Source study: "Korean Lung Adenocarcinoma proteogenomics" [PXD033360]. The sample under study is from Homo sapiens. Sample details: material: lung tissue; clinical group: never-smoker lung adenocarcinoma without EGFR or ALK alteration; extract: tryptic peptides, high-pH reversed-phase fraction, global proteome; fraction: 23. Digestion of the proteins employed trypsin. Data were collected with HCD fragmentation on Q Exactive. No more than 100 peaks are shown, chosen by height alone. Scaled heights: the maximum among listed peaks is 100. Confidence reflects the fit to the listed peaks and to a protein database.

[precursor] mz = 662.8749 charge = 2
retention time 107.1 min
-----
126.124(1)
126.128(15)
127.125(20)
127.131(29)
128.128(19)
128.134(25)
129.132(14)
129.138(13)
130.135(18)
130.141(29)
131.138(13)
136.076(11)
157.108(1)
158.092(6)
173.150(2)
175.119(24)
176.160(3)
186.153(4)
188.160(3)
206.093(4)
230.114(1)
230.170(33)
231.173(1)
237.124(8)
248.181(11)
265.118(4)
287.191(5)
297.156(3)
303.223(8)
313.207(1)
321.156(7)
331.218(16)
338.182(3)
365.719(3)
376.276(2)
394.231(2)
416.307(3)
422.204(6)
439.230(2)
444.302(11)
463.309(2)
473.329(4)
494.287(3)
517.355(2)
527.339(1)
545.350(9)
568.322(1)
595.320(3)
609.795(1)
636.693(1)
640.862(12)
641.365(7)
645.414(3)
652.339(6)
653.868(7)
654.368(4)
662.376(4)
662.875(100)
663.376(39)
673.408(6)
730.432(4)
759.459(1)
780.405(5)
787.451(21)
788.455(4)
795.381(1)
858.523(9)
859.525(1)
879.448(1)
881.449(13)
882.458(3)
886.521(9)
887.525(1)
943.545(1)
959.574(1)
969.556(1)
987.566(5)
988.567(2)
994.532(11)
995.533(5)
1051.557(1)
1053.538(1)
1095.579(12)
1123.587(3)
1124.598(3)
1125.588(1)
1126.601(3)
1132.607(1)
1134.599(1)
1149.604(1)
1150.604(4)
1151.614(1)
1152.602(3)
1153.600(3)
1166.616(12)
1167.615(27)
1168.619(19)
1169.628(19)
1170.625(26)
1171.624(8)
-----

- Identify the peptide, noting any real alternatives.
  #1 [TMT6plex]-TLTQGGVTYR: 99%

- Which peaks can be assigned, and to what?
  p++: 662.875
p++ M+1: 663.376
tag ion: 230.170
reporter: 130.141
reporter: 127.131
reporter: 128.134
y1+: 175.119
b6+: 787.451
reporter: 127.125
reporter: 128.128
reporter: 130.135
b1+: 331.218
reporter: 126.128
reporter: 129.132
reporter: 129.138
y8+: 881.449
reporter: 131.138
y9+: 994.532
immonium Y: 136.076
b2+: 444.302
b3+: 545.350
a7+: 858.523
b7+: 886.521
int. TY-CO: 237.124
a1+: 303.223
y2-NH3+: 321.156
p-H2O++: 653.868
y3-NH3+: 422.204
b4+: 673.408
y6+: 652.339
y1-NH3+: 158.092
y7+: 780.405
y9+ M+1: 995.533
b8+: 987.566
int. TY: 265.118
b6+ M+1: 788.455
p-H2O++ M+1: 654.368
b5+: 730.432
y8+ M+1: 882.458
y2+: 338.182
a2+: 416.307
y5+: 595.320
a4+: 645.414
y3+: 439.230
a3+: 517.355
b8+ M+1: 988.567
b7+ M+1: 887.525
b8-H2O+: 969.556
b3-H2O+: 527.339
a7+ M+1: 859.525
a6+: 759.459
y1-H2O+: 157.108
tag ion M+1: 231.173
a8+: 959.574
int. TQ: 230.114
reporter: 126.124

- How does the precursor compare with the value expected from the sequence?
  m/z (calc) = 662.8748; error = +0.2 ppm.

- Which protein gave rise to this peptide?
  Four and a half LIM domains protein 3 (FHL3, Q13643), residues 168 to 177.

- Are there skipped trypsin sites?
  Missed cleavages: none.

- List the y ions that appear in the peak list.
  y1, y2, y3, y5, y6, y7, y8 and y9.